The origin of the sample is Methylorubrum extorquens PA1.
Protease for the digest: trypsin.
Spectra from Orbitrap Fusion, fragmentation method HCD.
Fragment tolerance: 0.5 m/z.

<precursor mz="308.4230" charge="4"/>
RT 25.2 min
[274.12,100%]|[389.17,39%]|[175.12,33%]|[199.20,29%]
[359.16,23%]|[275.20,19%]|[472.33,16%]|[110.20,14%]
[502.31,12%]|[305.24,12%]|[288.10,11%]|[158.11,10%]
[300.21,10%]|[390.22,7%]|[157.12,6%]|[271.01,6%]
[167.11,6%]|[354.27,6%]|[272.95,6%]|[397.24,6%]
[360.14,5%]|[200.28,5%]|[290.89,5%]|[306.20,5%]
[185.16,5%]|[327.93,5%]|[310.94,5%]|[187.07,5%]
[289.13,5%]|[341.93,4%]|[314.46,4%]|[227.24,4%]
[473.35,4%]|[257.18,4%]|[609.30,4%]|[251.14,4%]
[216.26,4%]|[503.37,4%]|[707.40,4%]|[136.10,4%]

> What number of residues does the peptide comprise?
Number of residues: 11.

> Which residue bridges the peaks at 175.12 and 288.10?
Subtraction gives 112.98, which matches the residue mass of leucine or isoleucine (L/I) (113.08).

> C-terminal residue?
It is arginine (R).

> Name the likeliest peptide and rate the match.
NEGHALHLALR (confidence 99%)

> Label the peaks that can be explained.
110.20 Imm-H, 157.12 y1-H2O, 158.11 y1-NH3, 175.12 y1, 288.10 y2, 305.24 y5²⁺, 359.16 y3, 360.14 y3 M+1, 397.24 y7²⁺, 472.33 y4 or b9²⁺, 609.30 y5

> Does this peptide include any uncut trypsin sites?
No missed sites.

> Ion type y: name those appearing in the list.
y1, y2, y3, y5 and y7.